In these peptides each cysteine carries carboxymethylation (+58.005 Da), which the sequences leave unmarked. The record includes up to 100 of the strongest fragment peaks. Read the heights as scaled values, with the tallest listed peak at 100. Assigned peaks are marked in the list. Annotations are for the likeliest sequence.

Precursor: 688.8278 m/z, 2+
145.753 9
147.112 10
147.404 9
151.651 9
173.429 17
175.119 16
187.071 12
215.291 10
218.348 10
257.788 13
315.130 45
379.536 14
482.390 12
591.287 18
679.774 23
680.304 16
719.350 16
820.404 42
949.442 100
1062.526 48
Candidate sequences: not identified
Precursor neutral mass: 1375.641 Da

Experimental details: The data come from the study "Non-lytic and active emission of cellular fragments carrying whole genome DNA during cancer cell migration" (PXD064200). organism=Mus musculus. enzyme=trypsin. Instrument of acquisition: Orbitrap Fusion.